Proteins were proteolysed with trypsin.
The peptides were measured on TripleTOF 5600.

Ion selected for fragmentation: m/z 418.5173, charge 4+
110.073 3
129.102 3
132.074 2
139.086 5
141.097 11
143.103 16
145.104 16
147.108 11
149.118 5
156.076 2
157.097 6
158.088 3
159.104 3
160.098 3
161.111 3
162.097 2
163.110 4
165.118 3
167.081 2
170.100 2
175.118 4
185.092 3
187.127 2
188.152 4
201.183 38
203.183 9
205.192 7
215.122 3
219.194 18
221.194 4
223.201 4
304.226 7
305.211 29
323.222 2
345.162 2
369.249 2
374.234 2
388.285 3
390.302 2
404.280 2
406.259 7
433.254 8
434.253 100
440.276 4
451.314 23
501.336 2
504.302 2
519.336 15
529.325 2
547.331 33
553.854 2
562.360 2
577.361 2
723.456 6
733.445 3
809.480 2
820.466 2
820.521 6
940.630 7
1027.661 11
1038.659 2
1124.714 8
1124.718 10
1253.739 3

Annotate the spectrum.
{"y1 +K[iTRAQ8plex]": 451.314, "y3 +GK[iTRAQ8plex]": 940.630, "y4 +S": 1027.661, "y5 +P": 1124.718, "b1 +[iTRAQ8plex]-E": 434.253, "b2 +L": 547.331, "y5-H2O^2": 553.854, "b2-H2O": 529.325, "a1": 406.259, "a2": 519.336, "PS-CO internal": 157.097, "PS-H2O internal": 167.081, "PS internal": 185.092, "whole tag": 305.211}

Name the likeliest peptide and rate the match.
[iTRAQ8plex]-ELPSGK[iTRAQ8plex]K[iTRAQ8plex] [0.98]

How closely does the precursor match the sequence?
Calculated m/z 418.5196 implies an error of -5.6 ppm.

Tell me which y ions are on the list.
y1, y3, y4 and y5.

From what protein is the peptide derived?
Zinc finger protein 644 (ZNF644, Q9H582), residues 1159 to 1165 (other genes whose proteins hold it: 1).